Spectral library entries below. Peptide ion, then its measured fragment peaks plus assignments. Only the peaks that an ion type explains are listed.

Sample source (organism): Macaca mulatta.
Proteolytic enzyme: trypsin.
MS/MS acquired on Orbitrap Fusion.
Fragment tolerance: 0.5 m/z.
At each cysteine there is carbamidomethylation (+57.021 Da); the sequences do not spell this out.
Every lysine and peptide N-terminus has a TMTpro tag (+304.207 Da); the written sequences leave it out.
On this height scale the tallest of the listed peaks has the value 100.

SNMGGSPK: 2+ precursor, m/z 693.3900
mz:548.4 ab:100 y2,
mz:838.4 ab:81 b6,
mz:684.4 ab:44 parent-H2O++,
mz:637.4 ab:38 b3,
mz:749.5 ab:38 y5,
mz:994.5 ab:23 y7,
mz:451.3 ab:18 y1,
mz:880.5 ab:18 y6,
mz:506.3 ab:15 b2,
mz:839.4 ab:14 b6 isotope,
mz:549.3 ab:13 y2 isotope,
mz:751.3 ab:13 b5,
mz:820.4 ab:11 b6-H2O,
mz:392.2 ab:11 b1
Certainty: 99%

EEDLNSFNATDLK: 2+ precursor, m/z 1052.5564
mz:1540.6 ab:100 b11,
mz:564.4 ab:76 y2,
mz:678.3 ab:61 b3,
mz:1426.7 ab:58 y10,
mz:1653.7 ab:34 b12,
mz:965.5 ab:28 y6,
mz:1253.5 ab:24 b8,
mz:1121.6 ab:24 b7-H2O,
mz:451.3 ab:24 y1,
mz:1199.6 ab:23 y8,
mz:1324.6 ab:23 b9,
mz:780.4 ab:21 y4,
mz:1112.6 ab:20 y7,
mz:992.4 ab:20 b6,
mz:851.5 ab:19 y5,
mz:1313.6 ab:19 y9,
mz:905.4 ab:19 b5,
mz:1654.6 ab:18 b12 isotope,
mz:1139.5 ab:15 b7,
mz:563.3 ab:14 b2,
mz:1427.7 ab:14 y10 isotope,
mz:791.4 ab:13 b4,
mz:1523.5 ab:12 b11-NH3,
mz:1254.4 ab:12 b8 isotope,
mz:1043.5 ab:12 parent-H2O++
Certainty: 99%

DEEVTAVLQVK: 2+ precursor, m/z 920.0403
mz:1048.5 ab:100 b7,
mz:1161.6 ab:79 b8 or y8,
mz:451.3 ab:75 y1,
mz:791.5 ab:67 y4,
mz:1289.6 ab:61 b9,
mz:678.3 ab:60 b3 or y3,
mz:1388.7 ab:41 b10,
mz:949.4 ab:40 b6,
mz:550.3 ab:36 y2,
mz:890.5 ab:35 y5,
mz:777.3 ab:27 b4,
mz:878.4 ab:24 b5,
mz:1419.8 ab:18 y10,
mz:1062.6 ab:18 y7,
mz:420.3 ab:17 b1,
mz:452.3 ab:17 y1 isotope
Certainty: 99%

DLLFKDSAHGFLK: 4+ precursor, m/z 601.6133
mz:750.0 ab:100 b8++,
mz:768.5 ab:65 y4,
mz:564.4 ab:56 y2,
mz:670.9 ab:55 b6++,
mz:451.3 ab:44 y1,
mz:769.5 ab:31 y4 isotope,
mz:711.5 ab:31 y3,
mz:532.3 ab:23 y7++,
mz:712.5 ab:16 y3 isotope,
mz:646.4 ab:14 b3,
mz:452.3 ab:11 y1 isotope,
mz:714.9 ab:11 b7++
Certainty: 99%